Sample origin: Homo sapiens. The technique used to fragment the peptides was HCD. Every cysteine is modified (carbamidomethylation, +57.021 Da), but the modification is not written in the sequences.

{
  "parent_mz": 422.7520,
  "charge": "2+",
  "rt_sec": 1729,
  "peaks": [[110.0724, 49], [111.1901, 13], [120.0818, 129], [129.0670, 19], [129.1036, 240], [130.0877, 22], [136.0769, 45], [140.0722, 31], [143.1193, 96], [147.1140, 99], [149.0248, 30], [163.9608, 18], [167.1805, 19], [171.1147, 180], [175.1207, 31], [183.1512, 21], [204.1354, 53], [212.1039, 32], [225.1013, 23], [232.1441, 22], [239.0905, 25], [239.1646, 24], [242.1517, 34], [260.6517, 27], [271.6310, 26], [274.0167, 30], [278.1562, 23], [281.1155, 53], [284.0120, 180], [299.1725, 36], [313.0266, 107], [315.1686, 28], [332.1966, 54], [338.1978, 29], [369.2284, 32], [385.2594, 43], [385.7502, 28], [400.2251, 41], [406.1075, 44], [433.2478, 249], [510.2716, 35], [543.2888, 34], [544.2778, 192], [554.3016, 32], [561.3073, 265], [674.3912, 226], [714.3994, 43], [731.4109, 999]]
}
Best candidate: IGLQTQGK
Confidence: 0.99
Modified residues: none
Formula: C36H65N11O12
Calculated monoisotopic mass: 843.4814 Da
Error: +9.5 ppm
Bonds covered: 7 of 7
Source protein: Dual specificity testis-specific protein kinase 2 (TESK2, Q96S53)
Location: 561-568
Species: Homo sapiens
Neutral mass: 843.489 Da
Order not fixed by the main ion series: none
Fragment ions: 129.1036 y1-18, 130.0877 y1-17, 143.1193 a2, 147.1140 y1, 171.1147 b2, 204.1354 y2, 242.1517 int. LQ, 299.1725 int. GLQ, 315.1686 y3-17, 332.1966 y3, 400.2251 int. GLQT, 433.2478 y4, 543.2888 y5-18, 544.2778 y5-17, 561.3073 y5, 674.3912 y6, 714.3994 y7-17, 731.4109 y7